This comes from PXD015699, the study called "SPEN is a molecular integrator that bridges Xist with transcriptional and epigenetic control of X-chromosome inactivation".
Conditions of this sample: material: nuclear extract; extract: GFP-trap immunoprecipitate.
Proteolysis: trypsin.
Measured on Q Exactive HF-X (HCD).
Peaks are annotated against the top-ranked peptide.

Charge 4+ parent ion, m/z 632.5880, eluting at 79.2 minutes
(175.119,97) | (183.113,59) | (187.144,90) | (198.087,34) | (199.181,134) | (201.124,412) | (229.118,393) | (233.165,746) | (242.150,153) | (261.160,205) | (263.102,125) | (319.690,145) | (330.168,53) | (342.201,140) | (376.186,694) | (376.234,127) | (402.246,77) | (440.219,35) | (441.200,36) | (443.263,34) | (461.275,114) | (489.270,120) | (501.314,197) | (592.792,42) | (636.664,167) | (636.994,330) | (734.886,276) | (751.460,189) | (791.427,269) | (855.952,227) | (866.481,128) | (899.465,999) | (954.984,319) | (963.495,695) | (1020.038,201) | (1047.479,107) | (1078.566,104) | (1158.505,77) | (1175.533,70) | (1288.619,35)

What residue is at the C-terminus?
Arginine, i.e. R.

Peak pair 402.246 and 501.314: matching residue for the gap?
The step is 99.068; valine (V) has residue mass 99.068 and matches it.

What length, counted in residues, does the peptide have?
Number of residues: 21.

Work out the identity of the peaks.
175.12 y1, 402.25 y3, 501.31 y4, 319.69 y5++, 751.46 y6, 376.23 y6++, 866.48 y7, 1078.57 y9, 734.89 y12++, 791.43 y13++, 855.95 y14++, 899.47 y15++, 963.50 y16++, 1020.04 y17++, 261.16 b2, 376.19 b3, 489.27 b4, 954.98 y16-NH3++, 233.17 a2, 461.28 a4, 201.12 internal-DL-CO, 229.12 internal-DL, 242.15 internal-IQ, 263.10 internal-FD, 330.17 internal-SEL, 342.20 internal-DLI, 441.20 internal-PDDI

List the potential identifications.
LFDLIQSELYARPDDIHVNIR
Posterior probability: 99%

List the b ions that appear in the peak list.
b2, b3 and b4.